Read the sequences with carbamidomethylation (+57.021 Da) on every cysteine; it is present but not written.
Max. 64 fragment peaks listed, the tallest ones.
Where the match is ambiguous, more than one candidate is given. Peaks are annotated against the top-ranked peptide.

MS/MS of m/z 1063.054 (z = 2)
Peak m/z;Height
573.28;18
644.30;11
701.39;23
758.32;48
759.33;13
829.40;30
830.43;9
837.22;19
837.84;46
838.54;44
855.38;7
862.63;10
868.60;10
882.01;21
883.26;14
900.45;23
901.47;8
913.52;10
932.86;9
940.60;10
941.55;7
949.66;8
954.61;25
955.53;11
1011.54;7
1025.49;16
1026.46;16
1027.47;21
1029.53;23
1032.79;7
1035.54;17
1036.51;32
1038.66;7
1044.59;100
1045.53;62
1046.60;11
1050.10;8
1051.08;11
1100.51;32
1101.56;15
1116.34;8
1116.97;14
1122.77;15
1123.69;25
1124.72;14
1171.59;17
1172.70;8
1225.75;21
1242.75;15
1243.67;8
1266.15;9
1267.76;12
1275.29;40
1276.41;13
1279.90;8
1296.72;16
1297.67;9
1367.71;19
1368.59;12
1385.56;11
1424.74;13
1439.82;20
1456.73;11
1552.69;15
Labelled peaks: 573.28 y7, 644.30 y8, 701.39 y9, 758.32 y10, 829.40 y11, 900.45 y12, 1029.53 y13, 1100.51 y14, 1171.59 y15, 1385.56 y17, 1456.73 y18, 855.38 b10, 954.61 b11, 1025.49 b12, 1225.75 b14, 1296.72 b15, 1367.71 b16, 1424.74 b17, 1552.69 b19, 1011.54 y13-18, 759.33 y10 iso1, 830.43 y11 iso1, 901.47 y12 iso1, 955.53 b11 iso1, 1101.56 y14 iso1, 1172.70 y15 iso1, 1297.67 b15 iso1, 1368.59 b16 iso1
Interpretation: SLLAAAAAADVAAEAAGGAGGGGGLR (confidence 90%)
Modified residues: none; Chemical formula: C88H149N29O32; Bond coverage: 12 of 25; Protein: Uncharacterized protein (CHLRE_07g324000v5, A0A2K3DJ82); Residues: 1624-1649; Species: Chlamydomonas reinhardtii

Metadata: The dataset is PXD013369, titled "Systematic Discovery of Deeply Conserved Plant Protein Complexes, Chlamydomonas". Species: Chlamydomonas reinhardtii. Recorded for this sample: run type: fraction series; strain: UTEX 2337 (cell wall-less); material: whole cells; extract: nuclear extract (CelLytic PN kit); method: size exclusion fractionation (BioSep-SEC-s4000), Orbitrap Fusion; fraction: 14. The sample was digested using trypsin. Fragments were measured at unit resolution, so match them within 0.5 m/z.